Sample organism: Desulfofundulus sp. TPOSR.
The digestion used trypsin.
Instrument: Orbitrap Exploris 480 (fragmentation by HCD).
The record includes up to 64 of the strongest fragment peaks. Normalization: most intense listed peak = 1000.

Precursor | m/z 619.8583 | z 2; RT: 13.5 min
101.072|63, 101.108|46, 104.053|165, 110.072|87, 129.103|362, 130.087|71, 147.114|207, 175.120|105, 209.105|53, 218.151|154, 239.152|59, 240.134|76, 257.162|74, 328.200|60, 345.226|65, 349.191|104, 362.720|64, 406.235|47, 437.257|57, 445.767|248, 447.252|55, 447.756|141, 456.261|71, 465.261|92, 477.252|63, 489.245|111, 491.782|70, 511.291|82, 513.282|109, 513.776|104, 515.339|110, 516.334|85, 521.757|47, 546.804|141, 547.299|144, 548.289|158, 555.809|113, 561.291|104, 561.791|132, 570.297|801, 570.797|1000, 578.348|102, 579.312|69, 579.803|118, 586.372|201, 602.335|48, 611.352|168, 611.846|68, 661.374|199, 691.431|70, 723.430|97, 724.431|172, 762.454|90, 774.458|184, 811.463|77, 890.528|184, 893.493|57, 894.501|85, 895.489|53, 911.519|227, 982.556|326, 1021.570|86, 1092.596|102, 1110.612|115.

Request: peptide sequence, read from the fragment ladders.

The precursor is at m/z 619.8583, its charge is 2+, and its neutral mass is 1237.702 Da.

y series from the C-terminal end, starting value H2O + H+ (19.018):
y1 147.114: +128.096 = K
y2 218.151: +71.037 = A
y3 349.191: +131.040 = M
y4 477.252: +128.061 = Q
y5 548.289: +71.037 = A
y6 661.374: +113.085 = L/I
y7 774.458: +113.084 = L/I
y8 911.519: +137.061 = H
y9 982.556: +71.037 = A
y10 1110.612: +128.056 = Q
What is left from the last y ion to MH+: 128.10 = K

Take a proton (1.007) as the start and read the b series from the N-terminus:
b2 257.162: +256.155 = a gap consistent with K + Q
b3 328.200: +71.038 = A
b4 465.261: +137.061 = H
b5 578.348: +113.087 = L/I
b6 691.431: +113.083 = L/I
b7 762.454: +71.023 = A
b8 890.528: +128.074 = Q
b9 1021.570: +131.042 = M
b10 1092.596: +71.026 = A
Gap between the last b ion and the whole peptide (MH+, less water): 128.10 = K

Result: KQAHILAQMAK, 1237.697 Da (calculated). The ladders do not distinguish L from I.

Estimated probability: 0.99
Fragment assignments:
129.103	y1-H2O
982.556	y9
445.767	b8++
911.519	y8
147.114	y1
661.374	y6
890.528	b8
774.458	y7
611.352	p-NH3++
104.053	imm(M)
548.289	y5
218.151	y2
547.299	y10-NH3++
447.756	y8-NH3++
546.804	b10++
1110.612	y10
555.809	y10++
349.191	y3
578.348	b5
1092.596	b10
465.261	b4
762.454	b7
110.072	imm(H)
1021.570	b9
894.501	y8-NH3
511.291	b9++
240.134	b2-NH3
257.162	b2
456.261	y8++
130.087	y1-NH3
491.782	y9++
691.431	b6
101.072	imm(Q)
477.252	y4
328.200	b3
239.152	b2-H2O
437.257	b8-NH3++
447.252	b4-H2O
209.105	internal-AH
101.108	a1